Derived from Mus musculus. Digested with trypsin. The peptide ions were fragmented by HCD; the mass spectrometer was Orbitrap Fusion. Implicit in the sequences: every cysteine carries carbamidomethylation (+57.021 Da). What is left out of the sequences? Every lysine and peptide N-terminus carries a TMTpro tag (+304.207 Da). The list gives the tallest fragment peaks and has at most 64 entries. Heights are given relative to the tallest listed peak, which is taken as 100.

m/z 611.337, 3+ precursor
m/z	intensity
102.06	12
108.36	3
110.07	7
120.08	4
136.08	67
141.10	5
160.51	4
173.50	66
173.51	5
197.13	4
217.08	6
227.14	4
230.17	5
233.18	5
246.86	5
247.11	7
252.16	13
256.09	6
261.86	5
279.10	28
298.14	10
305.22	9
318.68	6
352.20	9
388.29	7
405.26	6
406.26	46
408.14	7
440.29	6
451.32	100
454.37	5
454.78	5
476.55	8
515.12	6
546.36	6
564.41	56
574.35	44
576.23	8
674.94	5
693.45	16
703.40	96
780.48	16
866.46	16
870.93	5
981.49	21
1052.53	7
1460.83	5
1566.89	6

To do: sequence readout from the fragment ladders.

The 3+ precursor at m/z 611.337 corresponds to a neutral mass of 1830.989 Da.

Take water plus a proton (19.018) as the start and read the y series from the C-terminus:
y1 451.32: +432.30 = K(+304.21)
y2 564.41: +113.09 = L/I
y3 693.45: +129.04 = E
y4 780.48: +87.03 = S
Remainder from the last y ion to MH+: 1051.52 = a gap, left open

From the N-terminus, the b series, with one proton (1.007) as its origin:
b1 406.26: +405.25 = T with the terminal +304.21
b3 574.35: +168.09 = a gap that could be A + P
b4 703.40: +129.05 = maybe E
b5 866.46: +163.06 = Y
b6 981.49: +115.03 = D
b7 1052.53: +71.04 = A

So far the sequence reads T<gap 168.09><gap 129.05>YDASELK, with masses in place of the unread parts. Any L could be I.

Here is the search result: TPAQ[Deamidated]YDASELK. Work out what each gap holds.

PA accounts for the 168.09 gap (calc. 168.090).
Q[Deamidated] accounts for the 129.05 gap (calc. 129.043).
Whole peptide: calculated 1830.986 Da, measured 1830.989.

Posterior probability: 99%
Fragment ions: E immonium (102.06), Y immonium (136.08), internal-SE (217.08), internal-YD (279.10), internal-PAQ[Deamidated] (298.14), cleaved tag (305.22), b1 (406.26), internal-Q[Deamidated]YD (408.14), y1 (451.32), a3 (546.36), y2 (564.41), b3 (574.35), internal-PAQ[Deamidated]YD (576.23), y3 (693.45), b4 (703.40), y4 (780.48), b5 (866.46), b6 (981.49), b7 (1052.53)